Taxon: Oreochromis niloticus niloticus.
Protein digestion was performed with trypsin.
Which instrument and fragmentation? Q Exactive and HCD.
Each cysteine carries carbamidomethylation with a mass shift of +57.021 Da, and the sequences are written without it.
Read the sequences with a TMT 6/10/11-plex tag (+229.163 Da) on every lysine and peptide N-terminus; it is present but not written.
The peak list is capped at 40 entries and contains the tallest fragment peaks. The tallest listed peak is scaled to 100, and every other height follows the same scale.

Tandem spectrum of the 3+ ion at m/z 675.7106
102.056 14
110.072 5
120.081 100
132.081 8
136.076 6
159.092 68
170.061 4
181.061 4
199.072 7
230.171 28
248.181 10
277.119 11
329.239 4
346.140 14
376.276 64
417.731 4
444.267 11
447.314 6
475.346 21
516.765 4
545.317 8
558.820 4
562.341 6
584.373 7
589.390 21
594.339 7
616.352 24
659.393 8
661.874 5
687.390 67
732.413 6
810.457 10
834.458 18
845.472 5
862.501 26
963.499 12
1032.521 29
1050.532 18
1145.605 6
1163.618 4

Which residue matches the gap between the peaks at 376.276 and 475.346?
Measured gap 99.070 versus residue mass 99.068: a match to valine (V).

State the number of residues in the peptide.
Residues: 14.

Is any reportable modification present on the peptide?
The answer is no.

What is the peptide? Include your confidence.
VDTAAFESIWSNVK
Confidence: 0.99

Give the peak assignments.
imm. E: 102.056
imm. F: 120.081
imm. W: 159.092
intact tag: 230.171
int. FE: 277.119
b1: 329.239
y1: 376.276
b2: 444.267
y2: 475.346
b3: 545.317
y3: 589.390
b4: 616.352
y4-NH3: 659.393
b5: 687.390
b6: 834.458
y5-NH3: 845.472
y5: 862.501
b7: 963.499
b8-H2O: 1032.521
b8: 1050.532
b9-H2O: 1145.605
b9: 1163.618

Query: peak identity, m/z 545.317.
m/z 545.317 is due to b3, that is, the first 3 residues (VDT), charge 1+.

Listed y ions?
y1, y2, y3 and y5.

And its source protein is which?
Glucosidase 2 subunit beta (PRKCSH, I3IZ89), residues 266 to 279.